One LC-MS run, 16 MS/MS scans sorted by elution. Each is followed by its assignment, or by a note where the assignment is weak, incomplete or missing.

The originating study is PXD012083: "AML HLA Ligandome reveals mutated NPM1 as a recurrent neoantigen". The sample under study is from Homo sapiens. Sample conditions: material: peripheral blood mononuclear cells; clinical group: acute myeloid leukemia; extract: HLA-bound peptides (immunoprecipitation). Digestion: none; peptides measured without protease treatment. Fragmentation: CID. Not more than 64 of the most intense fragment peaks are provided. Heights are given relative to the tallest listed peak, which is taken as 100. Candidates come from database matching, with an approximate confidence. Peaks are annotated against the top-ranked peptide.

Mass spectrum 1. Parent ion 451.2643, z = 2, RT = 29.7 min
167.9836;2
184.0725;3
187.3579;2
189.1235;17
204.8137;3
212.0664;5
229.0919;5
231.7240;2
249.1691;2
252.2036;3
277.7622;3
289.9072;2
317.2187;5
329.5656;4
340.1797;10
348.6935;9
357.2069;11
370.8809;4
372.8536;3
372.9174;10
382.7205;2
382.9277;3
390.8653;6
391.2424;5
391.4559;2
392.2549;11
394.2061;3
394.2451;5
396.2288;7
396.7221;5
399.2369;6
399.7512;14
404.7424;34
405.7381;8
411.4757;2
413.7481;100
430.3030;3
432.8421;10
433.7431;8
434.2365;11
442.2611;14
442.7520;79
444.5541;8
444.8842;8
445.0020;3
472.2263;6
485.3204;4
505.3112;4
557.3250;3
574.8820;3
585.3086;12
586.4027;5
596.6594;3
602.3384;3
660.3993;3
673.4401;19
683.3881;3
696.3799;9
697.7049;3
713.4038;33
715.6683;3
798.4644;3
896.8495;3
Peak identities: 189.1235 is y2; 317.2187 is y3; 430.3030 is y4; 586.4027 is y5; 673.4401 is y6; 394.2451 is y7++; 229.0919 is b2; 472.2263 is b4; 585.3086 is b5; 713.4038 is b6; 357.2069 is b6++; 413.7481 is b7++; 212.0664 is b2-NH3; 696.3799 is b6-NH3; 348.6935 is b6-NH3++; 404.7424 is b7-H2O++; 442.2611 is parent-H2O++; 442.7520 is parent-NH3++; 485.3204 is int(SRIK)
Matches: {"NNSRIKLG": "98%"}
Chemical formula: C37H68N14O12
Theoretical neutral mass: 900.5141 Da
Intensity explained: 64%
Order not fixed by the main ion series: none

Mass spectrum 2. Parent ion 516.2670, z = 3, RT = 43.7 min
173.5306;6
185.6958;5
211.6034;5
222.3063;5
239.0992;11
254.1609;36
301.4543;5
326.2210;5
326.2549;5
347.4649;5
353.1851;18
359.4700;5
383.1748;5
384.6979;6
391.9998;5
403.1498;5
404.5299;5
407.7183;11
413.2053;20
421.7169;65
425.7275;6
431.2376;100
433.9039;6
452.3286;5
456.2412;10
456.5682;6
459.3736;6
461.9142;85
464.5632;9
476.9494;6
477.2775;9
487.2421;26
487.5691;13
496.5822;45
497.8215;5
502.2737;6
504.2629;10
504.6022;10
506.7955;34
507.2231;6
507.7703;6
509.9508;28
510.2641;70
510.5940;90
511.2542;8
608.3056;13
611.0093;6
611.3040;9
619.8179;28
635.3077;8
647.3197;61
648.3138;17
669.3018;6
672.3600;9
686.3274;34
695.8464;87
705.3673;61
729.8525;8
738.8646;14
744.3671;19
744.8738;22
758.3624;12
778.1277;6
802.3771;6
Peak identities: nothing assigned
Matches: unidentified

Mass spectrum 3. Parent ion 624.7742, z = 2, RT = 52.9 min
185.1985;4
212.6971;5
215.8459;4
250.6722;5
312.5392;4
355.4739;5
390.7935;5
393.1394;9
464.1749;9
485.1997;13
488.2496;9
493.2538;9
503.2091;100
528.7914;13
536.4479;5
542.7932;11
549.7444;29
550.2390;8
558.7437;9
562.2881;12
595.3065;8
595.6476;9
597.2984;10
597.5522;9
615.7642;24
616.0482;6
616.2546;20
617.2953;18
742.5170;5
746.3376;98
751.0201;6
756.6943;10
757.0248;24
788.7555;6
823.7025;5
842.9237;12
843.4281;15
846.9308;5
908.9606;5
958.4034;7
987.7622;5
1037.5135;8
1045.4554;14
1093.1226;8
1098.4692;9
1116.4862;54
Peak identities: nothing assigned
Matches: not identified

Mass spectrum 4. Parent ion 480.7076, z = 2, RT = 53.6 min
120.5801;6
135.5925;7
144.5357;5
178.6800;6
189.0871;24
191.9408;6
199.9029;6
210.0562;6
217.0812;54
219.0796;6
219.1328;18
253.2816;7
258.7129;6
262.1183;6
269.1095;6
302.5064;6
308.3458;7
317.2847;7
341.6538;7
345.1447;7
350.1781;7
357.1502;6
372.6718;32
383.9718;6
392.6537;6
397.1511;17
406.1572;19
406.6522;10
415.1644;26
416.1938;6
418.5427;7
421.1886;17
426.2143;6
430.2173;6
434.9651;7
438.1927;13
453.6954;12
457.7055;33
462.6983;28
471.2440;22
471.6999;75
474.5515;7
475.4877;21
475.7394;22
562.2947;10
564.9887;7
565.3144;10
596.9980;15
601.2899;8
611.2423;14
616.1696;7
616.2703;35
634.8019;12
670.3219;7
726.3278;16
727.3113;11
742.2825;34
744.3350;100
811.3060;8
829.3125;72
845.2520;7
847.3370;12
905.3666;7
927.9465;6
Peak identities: 219.1328 is y2; 350.1781 is y3; 616.2703 is y5; 744.3350 is y6; 372.6718 is y6++; 217.0812 is b2; 345.1447 is b3; 611.2423 is b5; 742.2825 is b6; 829.3125 is b7; 415.1644 is b7++; 726.3278 is y6-H2O; 727.3113 is y6-NH3; 811.3060 is b7-H2O; 406.1572 is b7-H2O++; 406.6522 is b7-NH3++; 189.0871 is a2; 471.6999 is parent-H2O++; 219.0796 is int(MS)
Matches: {"SEQEHMSI": "80%", "something else": "20%"}

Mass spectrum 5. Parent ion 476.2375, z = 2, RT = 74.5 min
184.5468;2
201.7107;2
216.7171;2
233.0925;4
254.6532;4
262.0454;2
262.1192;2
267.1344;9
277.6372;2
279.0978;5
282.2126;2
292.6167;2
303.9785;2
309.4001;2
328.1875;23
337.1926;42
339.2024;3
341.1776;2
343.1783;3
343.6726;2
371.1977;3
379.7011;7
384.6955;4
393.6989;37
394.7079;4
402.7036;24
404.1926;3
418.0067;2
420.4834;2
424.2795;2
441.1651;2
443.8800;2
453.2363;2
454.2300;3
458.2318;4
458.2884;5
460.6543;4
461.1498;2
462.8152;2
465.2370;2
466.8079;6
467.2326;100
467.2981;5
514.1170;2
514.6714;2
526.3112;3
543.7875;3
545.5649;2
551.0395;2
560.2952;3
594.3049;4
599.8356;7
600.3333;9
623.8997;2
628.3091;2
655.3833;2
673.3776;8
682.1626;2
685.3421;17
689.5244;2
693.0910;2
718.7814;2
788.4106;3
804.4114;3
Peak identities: nothing assigned
Matches: no peptide assigned

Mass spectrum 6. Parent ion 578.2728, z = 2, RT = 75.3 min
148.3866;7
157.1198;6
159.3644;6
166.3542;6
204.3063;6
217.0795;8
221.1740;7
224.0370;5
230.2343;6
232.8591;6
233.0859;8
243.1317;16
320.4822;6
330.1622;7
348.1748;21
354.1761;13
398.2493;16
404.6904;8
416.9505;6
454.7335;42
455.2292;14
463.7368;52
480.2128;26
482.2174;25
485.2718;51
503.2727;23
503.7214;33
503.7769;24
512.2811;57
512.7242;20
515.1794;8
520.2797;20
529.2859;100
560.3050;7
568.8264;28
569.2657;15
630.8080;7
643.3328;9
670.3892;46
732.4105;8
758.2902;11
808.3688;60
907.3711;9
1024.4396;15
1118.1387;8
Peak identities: nothing assigned
Matches: unidentified

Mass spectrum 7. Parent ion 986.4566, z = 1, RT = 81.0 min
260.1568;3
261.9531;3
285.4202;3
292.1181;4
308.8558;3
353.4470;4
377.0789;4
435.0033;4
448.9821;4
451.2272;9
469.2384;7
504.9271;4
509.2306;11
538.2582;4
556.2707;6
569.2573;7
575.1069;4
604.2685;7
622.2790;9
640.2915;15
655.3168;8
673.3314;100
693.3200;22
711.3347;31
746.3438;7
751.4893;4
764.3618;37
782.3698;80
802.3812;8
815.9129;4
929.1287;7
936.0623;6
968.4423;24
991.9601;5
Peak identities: 673.3314 is y7; 802.3812 is y8; 569.2573 is b6; 640.2915 is b7; 711.3347 is b8; 782.3698 is b9; 655.3168 is y7-H2O; 622.2790 is b7-H2O; 693.3200 is b8-H2O; 764.3618 is b9-H2O; 968.4423 is parent-H2O; 469.2384 is int(PGTAAA)
Matches: {"SPEPGTAAAW": "98%"}
Chemical formula: C44H63N11O15
Theoretical neutral mass: 985.4505 Da
Intensity explained: 76%
From protein: Serine/threonine-protein kinase RIO3 (RIOK3, O14730)
Order not fixed by the main ion series: S1-P2, P4-T6

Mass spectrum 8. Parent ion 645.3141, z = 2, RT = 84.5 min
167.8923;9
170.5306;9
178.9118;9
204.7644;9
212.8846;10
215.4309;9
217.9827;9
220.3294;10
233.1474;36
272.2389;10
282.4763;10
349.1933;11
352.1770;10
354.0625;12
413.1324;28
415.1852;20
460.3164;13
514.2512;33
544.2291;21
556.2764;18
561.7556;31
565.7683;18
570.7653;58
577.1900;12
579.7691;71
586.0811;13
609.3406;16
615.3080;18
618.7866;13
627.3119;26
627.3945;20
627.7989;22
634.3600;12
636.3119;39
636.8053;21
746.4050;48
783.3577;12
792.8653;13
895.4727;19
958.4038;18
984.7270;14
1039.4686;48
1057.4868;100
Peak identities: 233.1474 is y2; 460.3164 is y4; 746.4050 is y7; 544.2291 is b5; 958.4038 is b9; 1057.4868 is b10; 579.7691 is b11++; 413.1324 is b4-H2O; 1039.4686 is b10-H2O; 570.7653 is b11-H2O++; 636.3119 is parent-H2O++; 636.8053 is parent-NH3++; 415.1852 is int(DGEI)
Matches: {"EDGEIDGNKVTL": "85%", "something else": "15%"}
Chemical formula: C53H88N14O23
Theoretical neutral mass: 1288.6147 Da
Intensity explained: 54%
From protein: Nucleolin (NCL, P19338)
Order not fixed by the main ion series: E1-I5, D6-N8

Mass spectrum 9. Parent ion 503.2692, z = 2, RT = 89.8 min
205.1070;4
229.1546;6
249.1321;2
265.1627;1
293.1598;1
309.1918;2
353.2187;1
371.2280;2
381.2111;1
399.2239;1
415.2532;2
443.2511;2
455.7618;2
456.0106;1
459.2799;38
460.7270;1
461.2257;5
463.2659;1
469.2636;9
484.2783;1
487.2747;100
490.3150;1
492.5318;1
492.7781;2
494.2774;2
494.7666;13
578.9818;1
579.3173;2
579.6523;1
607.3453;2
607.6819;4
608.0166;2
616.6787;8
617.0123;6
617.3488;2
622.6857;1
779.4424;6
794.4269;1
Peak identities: nothing assigned
Matches: unassigned

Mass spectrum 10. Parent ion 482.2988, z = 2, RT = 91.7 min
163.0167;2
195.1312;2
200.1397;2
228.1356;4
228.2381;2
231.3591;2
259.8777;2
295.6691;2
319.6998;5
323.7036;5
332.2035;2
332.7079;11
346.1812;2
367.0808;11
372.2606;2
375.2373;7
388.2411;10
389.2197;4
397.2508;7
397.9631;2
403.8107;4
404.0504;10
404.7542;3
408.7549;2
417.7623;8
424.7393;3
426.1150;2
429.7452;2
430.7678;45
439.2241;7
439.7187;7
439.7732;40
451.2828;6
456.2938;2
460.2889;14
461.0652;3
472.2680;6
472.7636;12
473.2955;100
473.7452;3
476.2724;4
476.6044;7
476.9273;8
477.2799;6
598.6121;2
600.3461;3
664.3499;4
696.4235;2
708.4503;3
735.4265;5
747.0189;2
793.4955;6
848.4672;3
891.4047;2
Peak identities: nothing assigned
Matches: unassigned

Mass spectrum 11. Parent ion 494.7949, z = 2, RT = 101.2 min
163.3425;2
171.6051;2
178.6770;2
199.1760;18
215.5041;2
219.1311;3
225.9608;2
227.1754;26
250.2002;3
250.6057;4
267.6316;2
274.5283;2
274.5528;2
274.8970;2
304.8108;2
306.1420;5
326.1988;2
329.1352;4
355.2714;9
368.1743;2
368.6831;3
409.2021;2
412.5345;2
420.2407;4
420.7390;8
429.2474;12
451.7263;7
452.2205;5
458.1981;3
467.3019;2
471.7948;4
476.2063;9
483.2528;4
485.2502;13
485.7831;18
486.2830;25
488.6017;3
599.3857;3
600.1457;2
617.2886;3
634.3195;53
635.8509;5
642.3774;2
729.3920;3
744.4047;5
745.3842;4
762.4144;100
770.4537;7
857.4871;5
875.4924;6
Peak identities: 219.1311 is y2; 634.3195 is y6; 762.4144 is y7; 875.4924 is y8; 227.1754 is b2; 355.2714 is b3; 599.3857 is b5; 770.4537 is b7; 857.4871 is b8; 429.2474 is b8++; 617.2886 is y6-NH3; 744.4047 is y7-H2O; 745.3842 is y7-NH3; 420.2407 is b8-H2O++; 420.7390 is b8-NH3++; 486.2830 is parent-NH3++
Matches: {"ILKPFGNSI": "95%"}
Chemical formula: C47H77N11O12
Theoretical neutral mass: 987.5753 Da
Intensity explained: 65%
From protein: Delta(14)-sterol reductase LBR (LBR, Q14739)
Order not fixed by the main ion series: P4-F5, G6-N7

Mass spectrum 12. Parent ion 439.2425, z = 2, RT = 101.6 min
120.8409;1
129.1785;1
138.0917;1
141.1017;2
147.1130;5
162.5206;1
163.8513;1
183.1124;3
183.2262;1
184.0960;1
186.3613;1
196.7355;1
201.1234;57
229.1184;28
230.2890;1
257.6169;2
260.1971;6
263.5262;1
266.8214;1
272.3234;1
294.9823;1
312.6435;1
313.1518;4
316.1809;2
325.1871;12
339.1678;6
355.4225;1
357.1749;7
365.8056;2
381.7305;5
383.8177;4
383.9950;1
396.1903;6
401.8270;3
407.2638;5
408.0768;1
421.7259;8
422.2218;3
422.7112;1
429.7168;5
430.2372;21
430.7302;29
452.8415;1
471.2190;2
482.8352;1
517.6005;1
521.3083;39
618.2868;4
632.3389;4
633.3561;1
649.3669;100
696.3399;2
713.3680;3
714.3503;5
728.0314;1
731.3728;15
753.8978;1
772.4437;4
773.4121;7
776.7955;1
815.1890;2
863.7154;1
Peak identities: 147.1130 is y1; 260.1971 is y2; 407.2638 is y3; 521.3083 is y4; 649.3669 is y5; 325.1871 is y5++; 381.7305 is y6++; 229.1184 is b2; 357.1749 is b3; 471.2190 is b4; 618.2868 is b5; 731.3728 is b6; 632.3389 is y5-NH3; 339.1678 is b3-H2O; 713.3680 is b6-H2O; 714.3503 is b6-NH3; 201.1234 is a2; 430.2372 is parent-H2O++; 430.7302 is parent-NH3++
Matches: {"DLQNFLK": "90%"}
Chemical formula: C40H64N10O12
Theoretical neutral mass: 876.4705 Da
Intensity explained: 80%
Order not fixed by the main ion series: none

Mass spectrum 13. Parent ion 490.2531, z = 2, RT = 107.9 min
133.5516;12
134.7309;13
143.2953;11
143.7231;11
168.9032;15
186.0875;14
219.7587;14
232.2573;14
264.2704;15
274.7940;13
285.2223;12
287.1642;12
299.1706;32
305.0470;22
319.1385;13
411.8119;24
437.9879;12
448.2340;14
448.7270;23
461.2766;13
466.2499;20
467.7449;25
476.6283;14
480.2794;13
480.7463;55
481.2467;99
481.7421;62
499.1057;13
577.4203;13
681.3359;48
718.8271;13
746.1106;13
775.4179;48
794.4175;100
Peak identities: 319.1385 is y2; 681.3359 is y5; 794.4175 is y6; 186.0875 is b2; 299.1706 is b3; 775.4179 is b7; 481.2467 is parent-H2O++; 481.7421 is parent-NH3++
Matches: {"NALKSFNW": "65%", "something else": "35%"}

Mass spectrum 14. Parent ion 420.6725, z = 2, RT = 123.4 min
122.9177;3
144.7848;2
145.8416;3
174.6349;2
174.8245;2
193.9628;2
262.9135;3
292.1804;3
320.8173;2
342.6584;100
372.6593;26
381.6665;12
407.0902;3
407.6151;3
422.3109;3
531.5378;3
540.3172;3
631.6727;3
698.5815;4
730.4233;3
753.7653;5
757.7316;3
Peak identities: nothing assigned
Matches: unknown

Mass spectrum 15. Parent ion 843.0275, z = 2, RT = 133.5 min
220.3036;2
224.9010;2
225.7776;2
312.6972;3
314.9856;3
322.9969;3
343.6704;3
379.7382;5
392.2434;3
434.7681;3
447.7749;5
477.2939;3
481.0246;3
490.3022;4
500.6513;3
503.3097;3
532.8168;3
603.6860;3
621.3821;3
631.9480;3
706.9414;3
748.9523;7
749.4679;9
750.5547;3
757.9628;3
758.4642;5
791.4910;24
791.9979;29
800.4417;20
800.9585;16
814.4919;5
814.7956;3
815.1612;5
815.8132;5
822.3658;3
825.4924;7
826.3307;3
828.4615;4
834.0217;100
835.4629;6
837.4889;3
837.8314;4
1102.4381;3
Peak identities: nothing assigned
Matches: not identified

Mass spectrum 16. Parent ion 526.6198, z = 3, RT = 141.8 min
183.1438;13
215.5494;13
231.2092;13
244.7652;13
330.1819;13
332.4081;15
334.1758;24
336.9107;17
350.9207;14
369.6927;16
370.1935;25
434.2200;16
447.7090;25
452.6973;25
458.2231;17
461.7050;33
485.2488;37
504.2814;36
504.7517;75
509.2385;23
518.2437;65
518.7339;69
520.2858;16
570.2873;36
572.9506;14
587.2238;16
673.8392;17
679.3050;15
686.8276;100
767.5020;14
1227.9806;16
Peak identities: 458.2231 is y4; 334.1758 is b5++; 369.6927 is b6++; 504.2814 is b9++
Matches: {"SHWKQAAVVLDNPI": "75%", "something else": "25%"}